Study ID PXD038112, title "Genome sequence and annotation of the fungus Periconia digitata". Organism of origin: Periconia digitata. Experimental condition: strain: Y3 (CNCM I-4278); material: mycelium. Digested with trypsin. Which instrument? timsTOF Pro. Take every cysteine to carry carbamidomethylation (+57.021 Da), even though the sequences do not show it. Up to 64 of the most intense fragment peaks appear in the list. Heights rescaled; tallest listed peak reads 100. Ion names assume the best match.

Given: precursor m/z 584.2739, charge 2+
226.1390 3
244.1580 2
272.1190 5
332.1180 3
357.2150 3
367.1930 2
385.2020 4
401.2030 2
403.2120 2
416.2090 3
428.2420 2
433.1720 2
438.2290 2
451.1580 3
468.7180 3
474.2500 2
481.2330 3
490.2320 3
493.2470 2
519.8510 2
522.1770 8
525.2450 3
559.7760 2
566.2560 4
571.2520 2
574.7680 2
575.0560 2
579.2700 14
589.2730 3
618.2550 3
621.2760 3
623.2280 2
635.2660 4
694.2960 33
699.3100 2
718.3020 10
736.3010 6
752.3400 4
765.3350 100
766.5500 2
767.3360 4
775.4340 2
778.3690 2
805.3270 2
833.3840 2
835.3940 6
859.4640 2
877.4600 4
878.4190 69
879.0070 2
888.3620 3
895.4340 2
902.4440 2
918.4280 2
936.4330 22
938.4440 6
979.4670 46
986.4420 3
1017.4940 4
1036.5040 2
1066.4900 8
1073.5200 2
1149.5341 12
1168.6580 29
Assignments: y2 (244.16), b3-H2O (272.12), b4-H2O (385.20), b4 (403.21), y4 (416.21), b5 (474.25), y9-H2O++ (481.23), y9++ (490.23), y10-NH3++ (525.25), y5 (579.27), b6 (589.27), y6 (694.30), b7 (752.34), y7 (765.34), y8 (878.42), y9 (979.47), y10 (1066.49)
Leading candidate: TSTLADYGDPK
ID confidence: almost certain, 99%
Modifications: none
Calculated mass: 1166.5455 Da
Precursor error: -10.5 ppm
Explained intensity: 61%
Backbone bonds with an ion: 8 of 10
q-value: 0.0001
Precursor neutral mass: 1166.533 Da
Residues the ladder does not order: G8-D9, P10-K11